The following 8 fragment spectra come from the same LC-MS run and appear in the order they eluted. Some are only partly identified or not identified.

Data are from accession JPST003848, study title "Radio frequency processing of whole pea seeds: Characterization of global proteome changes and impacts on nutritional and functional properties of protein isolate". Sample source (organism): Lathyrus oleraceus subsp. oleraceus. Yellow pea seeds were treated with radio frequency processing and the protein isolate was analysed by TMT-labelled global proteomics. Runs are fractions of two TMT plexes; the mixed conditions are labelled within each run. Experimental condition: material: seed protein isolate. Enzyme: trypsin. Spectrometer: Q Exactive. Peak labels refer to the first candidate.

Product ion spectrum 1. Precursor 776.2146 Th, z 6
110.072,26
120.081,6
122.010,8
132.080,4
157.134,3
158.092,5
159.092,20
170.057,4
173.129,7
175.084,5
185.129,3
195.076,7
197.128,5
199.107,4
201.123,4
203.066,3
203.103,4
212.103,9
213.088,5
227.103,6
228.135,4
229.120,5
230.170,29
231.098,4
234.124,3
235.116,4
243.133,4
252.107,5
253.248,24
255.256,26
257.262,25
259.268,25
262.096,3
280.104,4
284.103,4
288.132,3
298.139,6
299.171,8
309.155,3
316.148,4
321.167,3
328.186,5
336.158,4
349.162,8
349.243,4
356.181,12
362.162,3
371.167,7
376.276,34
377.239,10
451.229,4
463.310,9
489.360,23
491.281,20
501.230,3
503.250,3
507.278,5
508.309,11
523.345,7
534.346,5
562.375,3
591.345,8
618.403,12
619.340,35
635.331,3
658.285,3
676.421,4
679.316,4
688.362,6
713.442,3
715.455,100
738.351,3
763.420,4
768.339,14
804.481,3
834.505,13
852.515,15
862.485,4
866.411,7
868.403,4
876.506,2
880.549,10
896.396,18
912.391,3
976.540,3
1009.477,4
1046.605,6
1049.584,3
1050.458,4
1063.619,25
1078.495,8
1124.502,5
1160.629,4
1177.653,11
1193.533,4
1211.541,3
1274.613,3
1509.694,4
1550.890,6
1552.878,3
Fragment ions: 376.276 is y1 +K[+229.1629], 489.360 is y2 +L, 618.403 is y3 +E, 715.455 is y4 +P, 852.515 is y5 +H, 1063.619 is y7 +PN, 1177.653 is y8 +N, 377.239 is b1 +[+229.1629]-F, 491.281 is b2 +N, 619.340 is b3 +Q, 768.339 is b4 +C[+45.9877], 896.396 is b5 +Q, 1009.477 is b6 +L, 1124.502 is b7 +D, 834.505 is y5-H2O, 1160.629 is y8-NH3, 349.243 is a1, 591.345 is a3, 868.403 is a5, 157.134 is AL-CO internal, 185.129 is AL internal, 199.107 is EP-CO internal, 201.123 is LD-CO internal, 203.103 is TE-CO internal, 212.103 is NP internal, 213.088 is PD internal, 227.103 is EP internal, 229.120 is LD internal, 231.098 is TE internal, 243.133 is LE internal, 252.107 is NH internal, 288.132 is TW internal, 298.139 is VES-H2O internal, 316.148 is VES internal, 349.162 is PNH internal, 110.072 is immonium H, 120.081 is immonium F, 159.092 is immonium W, 230.170 is cleaved tag
Top candidate: [+229.1629]-FNQC[+45.9877]QLDTIN[+0.9840]ALEPDHRVESEAGLTETWNPNHPELK[+229.1629] at M+1
Assignment confidence: favoured, 65%
Alternatives: [+229.1629]-FNQC[+45.9877]QLDTINALEPDHRVESEAGLTETWNPNHPELK[+229.1629] at M+2 - outside chance, 20%
Protein match: Legumin (Minor small) (legS, O24294)

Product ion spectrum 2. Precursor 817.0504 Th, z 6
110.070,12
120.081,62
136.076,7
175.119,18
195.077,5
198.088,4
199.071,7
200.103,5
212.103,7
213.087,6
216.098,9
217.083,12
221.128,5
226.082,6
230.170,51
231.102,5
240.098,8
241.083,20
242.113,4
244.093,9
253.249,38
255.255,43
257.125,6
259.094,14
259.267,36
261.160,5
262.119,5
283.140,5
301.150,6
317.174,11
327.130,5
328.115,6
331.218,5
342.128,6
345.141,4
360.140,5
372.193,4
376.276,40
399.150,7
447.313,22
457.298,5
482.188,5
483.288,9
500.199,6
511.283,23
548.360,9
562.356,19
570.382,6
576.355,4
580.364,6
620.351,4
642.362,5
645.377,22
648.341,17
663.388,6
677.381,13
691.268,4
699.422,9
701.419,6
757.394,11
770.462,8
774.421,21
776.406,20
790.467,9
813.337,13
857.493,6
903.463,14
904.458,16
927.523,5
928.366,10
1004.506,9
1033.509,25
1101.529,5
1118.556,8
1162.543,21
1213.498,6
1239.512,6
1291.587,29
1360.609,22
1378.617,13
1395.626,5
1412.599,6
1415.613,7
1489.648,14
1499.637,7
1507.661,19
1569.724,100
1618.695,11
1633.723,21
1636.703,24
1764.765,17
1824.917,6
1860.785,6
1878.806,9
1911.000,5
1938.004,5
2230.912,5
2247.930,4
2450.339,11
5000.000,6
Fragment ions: 376.276 is y1 +K[TMT6plex], 447.313 is y2 +A, 548.360 is y3 +T, 645.377 is y4 +D[Dehydrated], 774.421 is y5 +E, 903.463 is y6 +E, 1004.506 is y7 +T, 1118.556 is y8 +N, 511.283 is b3 +[TMT6plex]-SGH, 648.341 is b4 +H, 776.406 is b5 +Q, 904.458 is b6 +Q, 1033.509 is b7 +E, 1162.543 is b8 +E, 1291.587 is b9 +E, 1378.617 is b10 +S, 1507.661 is b11 +E, 1636.703 is b12 +E, 1764.765 is b13 +Q, 1878.806 is b14 +N, 757.394 is y5-NH3, 1101.529 is y8-NH3, 1360.609 is b10-H2O, 1489.648 is b11-H2O, 1618.695 is b12-H2O, 1860.785 is b14-H2O, 2247.930 is b18-H2O, 483.288 is a3, 620.351 is a4, 198.088 is NT-H2O internal, 199.071 is D[Dehydrated]T internal, 200.103 is AQ internal, 216.098 is NT internal, 217.083 is ES internal, 226.082 is NE-H2O internal, 241.083 is EE-H2O internal, 244.093 is NE internal, 257.125 is QQ internal, 259.094 is EE internal, 261.160 is FL internal, 262.119 is FN internal, 283.140 is NSV-H2O internal, 301.150 is NSV internal, 327.130 is NTE-H2O internal, 328.115 is ED[Dehydrated]T internal, 342.128 is TEE-H2O internal, 345.141 is NTE internal, 360.140 is TEE internal, 399.150 is ED[Dehydrated]TA internal, 110.070 is immonium H, 120.081 is immonium F, 230.170 is cleaved tag
Top candidate: [TMT6plex]-SGHHQQEEESEEQNEGNSVLSGFSSEFLAQTFNTEED[Dehydrated]TAK[TMT6plex]
Assignment confidence: uncertain, 50%
Alternatives: [TMT6plex]-SGHHQQEEESEEQNEGNSVLSGFSSEFLAQTFNTEE[Dehydrated]DTAK[TMT6plex] - outside chance, 35%

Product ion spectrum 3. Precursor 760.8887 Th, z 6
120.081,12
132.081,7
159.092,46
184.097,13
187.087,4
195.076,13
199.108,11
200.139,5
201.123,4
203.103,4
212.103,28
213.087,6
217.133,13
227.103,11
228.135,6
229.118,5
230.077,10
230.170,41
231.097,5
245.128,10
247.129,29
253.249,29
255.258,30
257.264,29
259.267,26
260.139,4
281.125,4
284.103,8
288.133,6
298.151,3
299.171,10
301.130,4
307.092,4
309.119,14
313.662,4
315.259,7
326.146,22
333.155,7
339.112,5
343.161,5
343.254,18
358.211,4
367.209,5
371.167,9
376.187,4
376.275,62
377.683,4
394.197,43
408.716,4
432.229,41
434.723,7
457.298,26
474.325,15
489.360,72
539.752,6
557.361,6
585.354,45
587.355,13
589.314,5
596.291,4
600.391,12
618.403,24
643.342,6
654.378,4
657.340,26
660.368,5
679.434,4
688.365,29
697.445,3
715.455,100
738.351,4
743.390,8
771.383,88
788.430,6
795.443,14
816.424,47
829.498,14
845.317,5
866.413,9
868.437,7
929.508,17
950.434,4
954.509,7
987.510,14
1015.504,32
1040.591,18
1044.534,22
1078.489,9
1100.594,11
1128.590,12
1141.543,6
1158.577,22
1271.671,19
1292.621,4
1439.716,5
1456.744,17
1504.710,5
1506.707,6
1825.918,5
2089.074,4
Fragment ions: 376.275 is y1 +K[+229.1629], 489.360 is y2 +L, 618.403 is y3 +E, 715.455 is y4 +P, 829.498 is y5 +N, 1040.591 is y7 +PN, 343.254 is b1 +[+229.1629]-L, 457.298 is b2 +N, 585.354 is b3 +Q, 688.365 is b4 +C, 816.424 is b5 +Q, 929.508 is b6 +L, 1044.534 is b7 +D, 1158.577 is b8 +N, 1271.671 is b9 +I, 1456.744 is b11 +NA, 600.391 is y3-H2O, 697.445 is y4-H2O, 1141.543 is b8-NH3, 1439.716 is b11-NH3, 1015.504 is b16-H2O++, 315.259 is a1, 557.361 is a3, 660.368 is a4, 788.430 is a5, 199.108 is EP-CO internal, 200.139 is NI-CO internal, 201.123 is LD-CO internal, 203.103 is TE-CO internal, 212.103 is NP internal, 213.087 is PD internal, 227.103 is EP internal, 228.135 is NI internal, 229.118 is LD internal, 230.077 is DN internal, 231.097 is TE internal, 260.139 is TW-CO internal, 288.133 is TW internal, 299.171 is INA internal, 301.130 is WN internal, 326.146 is NPN internal, 343.161 is LDN internal, 159.092 is immonium W, 230.170 is cleaved tag
Top candidate: [+229.1629]-LNQCQLDNINALEPDHRVESEAGLTETWNPNNPELK[+229.1629]
Assignment confidence: probable, 90%

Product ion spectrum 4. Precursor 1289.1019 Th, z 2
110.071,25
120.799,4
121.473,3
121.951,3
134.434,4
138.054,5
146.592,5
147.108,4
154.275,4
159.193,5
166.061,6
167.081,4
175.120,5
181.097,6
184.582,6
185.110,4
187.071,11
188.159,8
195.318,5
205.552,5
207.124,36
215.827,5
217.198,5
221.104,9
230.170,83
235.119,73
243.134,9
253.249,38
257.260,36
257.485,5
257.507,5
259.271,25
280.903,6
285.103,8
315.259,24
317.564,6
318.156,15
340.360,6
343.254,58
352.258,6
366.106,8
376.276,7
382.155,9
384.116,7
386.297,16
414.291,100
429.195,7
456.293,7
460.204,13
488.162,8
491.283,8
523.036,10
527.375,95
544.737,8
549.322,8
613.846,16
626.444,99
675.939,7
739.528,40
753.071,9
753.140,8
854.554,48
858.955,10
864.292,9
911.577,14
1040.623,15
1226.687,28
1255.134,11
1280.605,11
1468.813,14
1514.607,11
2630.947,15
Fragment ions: 343.254 is b1 +[+229.1629]-I, 414.291 is b2 +A, 527.375 is b3 +L, 626.444 is b4 +V, 739.528 is b5 +I, 854.554 is b6 +D, 911.577 is b7 +G, 1040.623 is b8 +E, 1226.687 is b10 +GE, 1468.813 is b12 +LE, 315.259 is a1, 386.297 is a2, 187.071 is GE internal, 207.124 is PH-CO internal, 235.119 is PH internal, 243.134 is EL internal, 384.116 is C[+45.9877]PH internal, 429.195 is EGEL internal, 110.071 is immonium H, 230.170 is cleaved tag
Top candidate: [+229.1629]-IALVIDGEGELEM[+15.9949]AC[+45.9877]PHMPSSS
Assignment confidence: uncertain, 55%
Alternatives: [+229.1629]-IALVIDGEGELEMAC[+45.9877]PHM[+15.9949]PSSS - outside chance, 30%
Protein match: p54 protein (p54, O49927)

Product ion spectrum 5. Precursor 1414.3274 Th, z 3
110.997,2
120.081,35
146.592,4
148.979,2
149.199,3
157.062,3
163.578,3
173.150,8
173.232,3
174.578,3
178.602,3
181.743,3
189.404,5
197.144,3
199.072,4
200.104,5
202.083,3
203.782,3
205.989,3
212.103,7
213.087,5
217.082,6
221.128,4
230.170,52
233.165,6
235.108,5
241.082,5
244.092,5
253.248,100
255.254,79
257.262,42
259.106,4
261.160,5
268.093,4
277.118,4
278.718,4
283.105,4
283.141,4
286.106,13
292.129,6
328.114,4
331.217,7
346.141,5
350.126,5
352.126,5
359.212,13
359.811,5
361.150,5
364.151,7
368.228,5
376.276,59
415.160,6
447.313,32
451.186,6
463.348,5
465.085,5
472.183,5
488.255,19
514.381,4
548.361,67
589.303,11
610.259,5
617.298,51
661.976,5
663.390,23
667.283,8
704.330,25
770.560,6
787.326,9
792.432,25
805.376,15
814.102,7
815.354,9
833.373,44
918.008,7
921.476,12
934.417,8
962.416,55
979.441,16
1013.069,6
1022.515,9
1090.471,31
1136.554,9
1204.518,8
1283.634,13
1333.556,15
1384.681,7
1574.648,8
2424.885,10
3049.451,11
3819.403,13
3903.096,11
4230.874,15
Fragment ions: 376.276 is y1 +K[TMT6plex], 447.313 is y2 +A, 548.361 is y3 +T, 663.390 is y4 +D, 792.432 is y5 +E, 921.476 is y6 +E, 1022.515 is y7 +T, 1136.554 is y8 +N, 1283.634 is y9 +F, 1384.681 is y10 +T, 359.212 is b1 +[TMT6plex]-E, 488.255 is b2 +E, 617.298 is b3 +E, 704.330 is b4 +S, 833.373 is b5 +E, 962.416 is b6 +E, 1090.471 is b7 +Q, 1204.518 is b8 +N, 1333.556 is b9 +E, 815.354 is b5-H2O, 331.217 is a1, 589.303 is a3, 805.376 is a5, 934.417 is a6, 199.072 is ES-H2O internal, 200.104 is AQ internal, 202.083 is NS internal, 217.082 is ES internal, 233.165 is FL-CO internal, 235.108 is FS internal, 244.092 is NE internal, 259.106 is GNS internal, 261.160 is FL internal, 277.118 is EF internal, 292.129 is SGF internal, 346.141 is SEF-H2O internal, 364.151 is SEF internal, 415.160 is NEGN internal, 451.186 is FSSE internal, 120.081 is immonium F, 230.170 is cleaved tag
Top candidate: [TMT6plex]-EEESEEQNEGNSVLSGFSSEFLAQTFNTEEDTAK[TMT6plex]
Assignment confidence: secure, 99%
PTMs: a TMT 6/10/11-plex tag on the N-terminus and a TMT 6/10/11-plex tag on K34; Peptide ends: one end was not made by the enzyme; Stretches of unproven order: G10-Q24

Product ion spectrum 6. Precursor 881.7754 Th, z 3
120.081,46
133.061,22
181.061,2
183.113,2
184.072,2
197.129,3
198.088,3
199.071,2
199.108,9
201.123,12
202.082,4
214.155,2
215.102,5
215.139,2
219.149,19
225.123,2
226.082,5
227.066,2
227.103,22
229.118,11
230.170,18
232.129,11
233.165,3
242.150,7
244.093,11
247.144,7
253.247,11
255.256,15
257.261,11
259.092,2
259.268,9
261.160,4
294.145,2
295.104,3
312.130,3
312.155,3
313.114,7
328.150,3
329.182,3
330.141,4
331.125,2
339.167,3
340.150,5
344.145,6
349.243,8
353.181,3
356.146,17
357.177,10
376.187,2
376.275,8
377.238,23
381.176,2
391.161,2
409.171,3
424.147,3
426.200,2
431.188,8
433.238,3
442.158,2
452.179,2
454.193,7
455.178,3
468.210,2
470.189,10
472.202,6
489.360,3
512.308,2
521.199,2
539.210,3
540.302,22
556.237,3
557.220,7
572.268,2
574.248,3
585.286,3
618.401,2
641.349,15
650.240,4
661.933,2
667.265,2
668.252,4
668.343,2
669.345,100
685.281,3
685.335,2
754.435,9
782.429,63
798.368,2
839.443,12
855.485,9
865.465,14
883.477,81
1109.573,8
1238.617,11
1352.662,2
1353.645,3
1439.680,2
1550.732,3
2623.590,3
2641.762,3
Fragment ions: 133.061 is y1 +N, 232.129 is y2 +V, 377.238 is b1 +[TMT6plex]-F, 540.302 is b2 +Y, 669.345 is b3 +E, 782.429 is b4 +I, 883.477 is b5 +T, 1109.573 is b7 +PE, 1238.617 is b8 +E, 1352.662 is b9 +N, 1439.680 is b10 +S, 215.102 is y2-NH3, 865.465 is b5-H2O, 1550.732 is b11-NH3, 349.243 is a1, 512.308 is a2, 641.349 is a3, 754.435 is a4, 855.485 is a5, 184.072 is NS-H2O internal, 197.129 is IT-H2O internal, 199.108 is TP internal, 201.123 is DL-CO internal, 202.082 is NS internal, 214.155 is QL-CO internal, 215.139 is IT internal, 219.149 is FV-CO internal, 226.082 is EN-H2O internal, 227.103 is PE internal, 229.118 is DL internal, 233.165 is IF-CO internal, 242.150 is QL internal, 244.093 is EN internal, 247.144 is FV internal, 259.092 is EE internal, 261.160 is IF internal, 312.130 is NSQ-H2O internal, 313.114 is ENS-H2O internal, 328.150 is TPE internal, 329.182 is SQL internal, 330.141 is NSQ internal, 331.125 is ENS internal, 344.145 is DLD internal, 356.146 is PEE internal, 357.177 is LQD internal, 376.187 is DIF internal, 470.189 is PEEN internal, 472.202 is QDLD internal, 557.220 is PEENS internal, 685.281 is PEENSQ internal, 120.081 is immonium F, 230.170 is cleaved tag
Top candidate: [TMT6plex]-FYEITPEENSQLQDLDIFVN
Assignment confidence: secure, 99%
PTMs: a TMT 6/10/11-plex tag on the N-terminus; Protein match: Cupin type-1 domain-containing protein (KIW84_056028, A0A9D4X1R0); Peptide ends: one end was not made by the enzyme; Stretches of unproven order: P6-E7, Q11-F18

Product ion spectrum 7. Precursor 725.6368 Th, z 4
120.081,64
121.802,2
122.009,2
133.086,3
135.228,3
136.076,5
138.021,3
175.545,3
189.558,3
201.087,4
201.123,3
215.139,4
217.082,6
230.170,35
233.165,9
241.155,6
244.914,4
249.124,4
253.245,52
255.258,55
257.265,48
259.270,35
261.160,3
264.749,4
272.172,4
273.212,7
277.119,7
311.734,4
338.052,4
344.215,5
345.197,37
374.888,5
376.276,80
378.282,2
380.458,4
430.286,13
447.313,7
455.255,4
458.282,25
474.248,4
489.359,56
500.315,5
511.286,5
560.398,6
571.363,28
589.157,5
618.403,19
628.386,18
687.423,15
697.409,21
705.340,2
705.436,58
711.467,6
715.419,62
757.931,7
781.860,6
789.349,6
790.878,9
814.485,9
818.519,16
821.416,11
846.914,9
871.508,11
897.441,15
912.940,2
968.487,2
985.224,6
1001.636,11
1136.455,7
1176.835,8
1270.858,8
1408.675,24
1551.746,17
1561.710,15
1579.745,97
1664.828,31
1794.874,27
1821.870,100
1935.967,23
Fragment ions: 376.276 is y1 +K[TMT6plex], 489.359 is y2 +I, 618.403 is y3 +E, 705.436 is y4 +S, 818.519 is y5 +L, 345.197 is b1 +[TMT6plex]-D, 458.282 is b2 +I, 571.363 is b3 +L, 628.386 is b4 +G, 715.419 is b5 +S, 814.485 is b6 +V, 871.508 is b7 +G, 1408.675 is b12, 1579.745 is b14 +GN, 1821.870 is b16 +IE, 687.423 is y4-H2O, 344.215 is y4-H2O++, 697.409 is b5-H2O, 430.286 is a2, 1551.746 is a14, 201.087 is AE internal, 201.123 is LS internal, 217.082 is SE internal, 233.165 is LF-CO internal, 261.160 is LF internal, 120.081 is immonium F, 230.170 is cleaved tag
Top candidate: [TMT6plex]-DILGSVGAEAEDGNIELFLSEIK[TMT6plex] and a sodium ion in place of a proton (+21.982 Da), position not fixed by the fragments
Assignment confidence: probable, 90%
Protein match: Uncharacterized protein (KIW84_062186, A0A9D5A5H5)

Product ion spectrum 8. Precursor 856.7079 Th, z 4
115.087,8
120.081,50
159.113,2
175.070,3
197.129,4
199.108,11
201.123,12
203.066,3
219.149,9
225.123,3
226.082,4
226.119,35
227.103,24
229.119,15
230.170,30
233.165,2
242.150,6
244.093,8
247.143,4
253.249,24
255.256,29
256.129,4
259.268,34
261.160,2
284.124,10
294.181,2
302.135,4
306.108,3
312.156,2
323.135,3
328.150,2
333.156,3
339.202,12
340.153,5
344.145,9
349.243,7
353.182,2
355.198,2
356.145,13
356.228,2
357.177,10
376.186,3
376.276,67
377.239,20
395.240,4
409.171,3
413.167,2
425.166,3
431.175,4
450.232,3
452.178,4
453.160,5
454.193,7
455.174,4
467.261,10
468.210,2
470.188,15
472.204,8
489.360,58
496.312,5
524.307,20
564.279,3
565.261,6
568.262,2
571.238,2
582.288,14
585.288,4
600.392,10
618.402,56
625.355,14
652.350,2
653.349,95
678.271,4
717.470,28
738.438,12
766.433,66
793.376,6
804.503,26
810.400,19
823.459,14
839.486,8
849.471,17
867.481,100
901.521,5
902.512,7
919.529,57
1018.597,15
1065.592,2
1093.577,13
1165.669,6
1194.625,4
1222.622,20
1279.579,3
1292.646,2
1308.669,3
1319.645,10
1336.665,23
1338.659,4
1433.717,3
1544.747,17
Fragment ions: 376.276 is y1 +K[TMT6plex], 489.360 is y2 +I, 618.402 is y3 +E, 717.470 is y4 +V, 804.503 is y5 +S, 919.529 is y6 +N[Deamidated], 1018.597 is y7 +V, 1165.669 is y8 +F, 377.239 is b1 +[TMT6plex]-F, 524.307 is b2 +F, 653.349 is b3 +E, 766.433 is b4 +I, 867.481 is b5 +T, 1093.577 is b7 +PE, 1222.622 is b8 +E, 1336.665 is b9 +N, 1433.717 is b10 +P, 600.392 is y3-H2O, 901.521 is y6-H2O, 849.471 is b5-H2O, 1319.645 is b9-NH3, 1544.747 is b11-NH3, 349.243 is a1, 496.312 is a2, 625.355 is a3, 738.438 is a4, 839.486 is a5, 1194.625 is a8, 1308.669 is a9, 175.070 is N[Deamidated]S-CO internal, 199.108 is TP internal, 201.123 is DL-CO internal, 203.066 is N[Deamidated]S internal, 219.149 is FV-CO internal, 226.082 is EN-H2O internal, 226.119 is PQ internal, 227.103 is PE internal, 229.119 is DL internal, 233.165 is IF-CO internal, 242.150 is QL internal, 244.093 is EN internal, 247.143 is FV internal, 261.160 is IF internal, 284.124 is VN[Deamidated]S-H2O internal, 302.135 is VN[Deamidated]S internal, 328.150 is TPE internal, 339.202 is PQL internal, 344.145 is DLD internal, 356.145 is PEE internal, 357.177 is LQD internal, 376.186 is DIF internal, 431.175 is N[Deamidated]SVE internal, 467.261 is PQLQ internal, 470.188 is PEEN internal, 472.204 is QDLD internal, 582.288 is PQLQD internal, 120.081 is immonium F, 230.170 is cleaved tag
Top candidate: [TMT6plex]-FFEITPEENPQLQDLDIFVN[Deamidated]SVEIK[TMT6plex]
Assignment confidence: secure, 99%
PTMs: a TMT 6/10/11-plex tag on the N-terminus, deamidation on N20 and a TMT 6/10/11-plex tag on K25; Protein match: Cupin type-1 domain-containing protein (KIW84_056125, A0A9D5AGJ1); Stretches of unproven order: P6-E7, Q11-I17